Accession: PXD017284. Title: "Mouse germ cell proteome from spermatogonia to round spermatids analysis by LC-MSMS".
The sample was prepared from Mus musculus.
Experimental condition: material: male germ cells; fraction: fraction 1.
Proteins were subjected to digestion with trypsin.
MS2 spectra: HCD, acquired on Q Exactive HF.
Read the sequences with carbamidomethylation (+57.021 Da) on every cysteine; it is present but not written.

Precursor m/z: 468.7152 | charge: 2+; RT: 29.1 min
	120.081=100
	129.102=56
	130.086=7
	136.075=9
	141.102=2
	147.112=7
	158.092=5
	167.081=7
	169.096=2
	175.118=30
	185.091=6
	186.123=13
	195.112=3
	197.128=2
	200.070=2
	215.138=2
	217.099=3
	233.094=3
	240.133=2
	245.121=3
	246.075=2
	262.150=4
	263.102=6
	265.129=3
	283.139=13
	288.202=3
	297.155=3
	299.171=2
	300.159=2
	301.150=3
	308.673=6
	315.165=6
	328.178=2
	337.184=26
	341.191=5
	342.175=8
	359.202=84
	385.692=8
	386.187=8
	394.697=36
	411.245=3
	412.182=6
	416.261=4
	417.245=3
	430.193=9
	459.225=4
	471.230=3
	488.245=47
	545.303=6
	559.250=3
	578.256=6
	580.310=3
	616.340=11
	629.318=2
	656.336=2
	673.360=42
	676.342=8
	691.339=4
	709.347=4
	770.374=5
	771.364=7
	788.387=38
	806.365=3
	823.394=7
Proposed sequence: EMMEQIR
Estimated probability: 90%
Modifications: none
Precursor mass error: -4.9 ppm
Share of listed intensity explained: 8%
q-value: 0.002
Protein match: Unconventional myosin-IXa (Myo9a, Q8C170)
Position in protein: 1518-1524
Species: Mus musculus
Order not shown by the fragments: E1-M2
Matched peaks:
| m/z | ion |
|---|---|
| 175.118 | y1 |
| 676.342 | y5 |
| 545.303 | y4 |
| 158.092 | y1-NH3 |
| 416.261 | y3 |
| 288.202 | y2 |
| 233.094 | a2 |
Likely also present: INEYLER (2+, m/z 468.74): y3 417.245, y4 580.310, y5 709.347, y6 823.394